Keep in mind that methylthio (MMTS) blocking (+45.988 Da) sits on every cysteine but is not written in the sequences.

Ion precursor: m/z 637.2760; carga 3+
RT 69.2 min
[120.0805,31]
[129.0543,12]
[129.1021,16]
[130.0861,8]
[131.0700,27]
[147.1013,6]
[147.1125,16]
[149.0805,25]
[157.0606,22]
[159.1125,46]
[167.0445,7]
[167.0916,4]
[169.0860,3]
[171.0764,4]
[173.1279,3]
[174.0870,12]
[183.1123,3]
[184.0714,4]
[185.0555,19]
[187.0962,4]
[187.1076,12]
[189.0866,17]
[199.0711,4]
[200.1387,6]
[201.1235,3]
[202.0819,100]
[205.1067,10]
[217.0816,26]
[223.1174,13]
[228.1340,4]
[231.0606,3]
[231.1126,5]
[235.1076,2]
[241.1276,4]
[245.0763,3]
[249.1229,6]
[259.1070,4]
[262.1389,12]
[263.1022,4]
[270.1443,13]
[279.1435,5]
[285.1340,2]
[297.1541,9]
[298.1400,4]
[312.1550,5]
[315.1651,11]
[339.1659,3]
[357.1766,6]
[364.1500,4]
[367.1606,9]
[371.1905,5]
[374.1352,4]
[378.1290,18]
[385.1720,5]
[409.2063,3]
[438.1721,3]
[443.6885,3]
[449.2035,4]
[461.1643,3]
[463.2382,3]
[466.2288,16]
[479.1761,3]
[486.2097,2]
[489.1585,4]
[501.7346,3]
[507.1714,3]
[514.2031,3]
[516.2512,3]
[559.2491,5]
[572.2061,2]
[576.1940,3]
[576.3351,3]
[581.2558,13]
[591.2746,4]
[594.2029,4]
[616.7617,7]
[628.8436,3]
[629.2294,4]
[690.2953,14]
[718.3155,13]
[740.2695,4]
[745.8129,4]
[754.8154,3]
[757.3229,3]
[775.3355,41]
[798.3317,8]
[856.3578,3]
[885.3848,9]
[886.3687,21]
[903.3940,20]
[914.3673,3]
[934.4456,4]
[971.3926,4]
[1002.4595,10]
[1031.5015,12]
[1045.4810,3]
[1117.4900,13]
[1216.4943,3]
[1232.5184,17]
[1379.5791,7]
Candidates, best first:
1. SNLSEFDDVQGHDGFDK 0.99
PTMs: none; Formula: C81H116N22O32; Monoisotopic mass: 1908.8126 Da; Error: -3.4 ppm; Cleavages seen: 15 of 16; Measured neutral mass: 1908.806 Da
Peak identities: 202.0819 is b2, 775.3355 is y7, 120.0805 is imm(F), 217.0816 is int(SE), 886.3687 is y8-NH3, 903.3940 is y8, 185.0555 is b2-NH3, 378.1290 is int(FDD), 1232.5184 is y11, 189.0866 is int(SE-CO), 147.1125 is y1, 129.1021 is y1-H2O, 466.2288 is y4, 690.2953 is y12++, 581.2558 is y5, 1117.4900 is y10, 718.3155 is y6, 262.1389 is y2, 174.0870 is a2, 315.1651 is b3, 1002.4595 is y9, 205.1067 is y3++, 297.1541 is b3-H2O, 885.3848 is y8-H2O, 798.3317 is y14++, 130.0861 is y1-NH3, 616.7617 is y11++, 1379.5791 is y12, 200.1387 is int(NL-CO), 559.2491 is y10++, 385.1720 is b4-NH3, 298.1400 is b3-NH3, 449.2035 is y4-NH3, 228.1340 is int(NL), 364.1500 is int(SEF), 263.1022 is int(FD), 199.0711 is int(SE-H2O), 745.8129 is y13-H2O++, 184.0714 is b2-H2O, 183.1123 is int(LS-H2O), 754.8154 is y13++, 507.1714 is int(EFDD), 501.7346 is y9++, 479.1761 is int(SEFD), 757.3229 is y7-H2O, 201.1235 is int(LS), 231.0606 is int(DD), 173.1279 is int(LS-CO), 443.6885 is y8-NH3++, 438.1721 is int(QGHD), 409.2063 is y3, 235.1076 is int(FD-CO)

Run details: Sample species: Marchantia polymorpha. The digestion used trypsin. Instrument = Orbitrap Exploris 480; fragmentation = HCD.